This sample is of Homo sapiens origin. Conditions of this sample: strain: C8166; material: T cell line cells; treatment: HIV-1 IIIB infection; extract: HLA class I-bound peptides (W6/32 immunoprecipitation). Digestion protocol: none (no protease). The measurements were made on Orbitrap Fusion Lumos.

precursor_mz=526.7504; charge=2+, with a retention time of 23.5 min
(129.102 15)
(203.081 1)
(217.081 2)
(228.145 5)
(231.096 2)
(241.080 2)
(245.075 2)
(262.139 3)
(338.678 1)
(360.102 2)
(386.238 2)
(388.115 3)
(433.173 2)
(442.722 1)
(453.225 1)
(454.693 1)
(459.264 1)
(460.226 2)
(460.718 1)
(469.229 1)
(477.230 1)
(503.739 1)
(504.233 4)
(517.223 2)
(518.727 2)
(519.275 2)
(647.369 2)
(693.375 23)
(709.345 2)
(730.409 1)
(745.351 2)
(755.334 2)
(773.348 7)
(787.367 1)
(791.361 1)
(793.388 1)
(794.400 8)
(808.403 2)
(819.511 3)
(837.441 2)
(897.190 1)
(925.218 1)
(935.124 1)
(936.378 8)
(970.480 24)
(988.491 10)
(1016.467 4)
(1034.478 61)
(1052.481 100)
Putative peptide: EEM[Oxidation]KSGLKD
Conf.: low, 60%
Lower-ranked matches: EEM[Oxidation]KKEKD, very low, 25%
Fragment assignments (top candidate):
ion	m/z
a2	231.096
b2-18	241.080
y2	262.139
b3-18	388.115
y8-18(2+)	453.225
b8(2+)	460.226
y5	519.275
y6	647.369
y7-64	730.409
b7-18	773.348
b7	791.361
y7	794.400
parent	1052.481